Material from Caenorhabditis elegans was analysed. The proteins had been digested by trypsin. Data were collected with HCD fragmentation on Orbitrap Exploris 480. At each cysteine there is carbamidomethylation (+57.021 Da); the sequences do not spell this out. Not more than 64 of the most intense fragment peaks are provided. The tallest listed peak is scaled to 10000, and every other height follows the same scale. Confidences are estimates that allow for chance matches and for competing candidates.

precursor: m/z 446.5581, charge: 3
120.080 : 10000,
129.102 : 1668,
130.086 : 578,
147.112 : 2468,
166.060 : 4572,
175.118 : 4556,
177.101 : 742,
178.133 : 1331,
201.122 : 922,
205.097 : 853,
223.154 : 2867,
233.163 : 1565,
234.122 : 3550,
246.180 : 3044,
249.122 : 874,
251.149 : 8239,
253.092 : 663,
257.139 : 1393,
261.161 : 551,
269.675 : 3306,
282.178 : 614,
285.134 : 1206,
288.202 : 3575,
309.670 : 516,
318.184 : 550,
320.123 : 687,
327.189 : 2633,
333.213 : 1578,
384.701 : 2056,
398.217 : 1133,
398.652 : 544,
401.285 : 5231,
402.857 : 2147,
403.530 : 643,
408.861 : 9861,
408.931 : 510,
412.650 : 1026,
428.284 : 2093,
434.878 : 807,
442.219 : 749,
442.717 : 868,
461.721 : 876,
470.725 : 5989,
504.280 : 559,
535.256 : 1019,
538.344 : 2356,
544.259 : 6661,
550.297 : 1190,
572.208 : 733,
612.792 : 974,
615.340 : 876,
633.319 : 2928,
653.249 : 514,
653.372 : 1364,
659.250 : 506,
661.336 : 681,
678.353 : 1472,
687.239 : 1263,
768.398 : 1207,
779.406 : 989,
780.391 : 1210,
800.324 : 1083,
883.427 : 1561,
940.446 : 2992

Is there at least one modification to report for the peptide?
Modifications to report: none.

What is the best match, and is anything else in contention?
LHFGDDDHLIR, 99%

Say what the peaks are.
120.080 -> immonium F | 408.861 -> y10(3+) | 251.149 -> b2 | 544.259 -> y9(2+) | 470.725 -> y8(2+) | 401.285 -> y3 | 175.118 -> y1 | 288.202 -> y2 | 269.675 -> y4(2+) | 940.446 -> y8 | 223.154 -> a2 | 327.189 -> y5(2+) | 538.344 -> y4 | 384.701 -> y6(2+) | 883.427 -> y7 | 257.139 -> internal-HF-CO | 653.372 -> y5 | 768.398 -> y6 | 285.134 -> internal-HF | 398.217 -> b3 | 800.324 -> b7 | 535.256 -> y9-H2O(2+) | 612.792 -> y10(2+) | 461.721 -> y8-H2O(2+) | 205.097 -> internal-FG | 442.219 -> y7(2+) | 177.101 -> internal-FG-CO | 320.123 -> internal-FGD | 253.092 -> internal-DH | 261.161 -> y4-NH3(2+) | 318.184 -> y5-H2O(2+)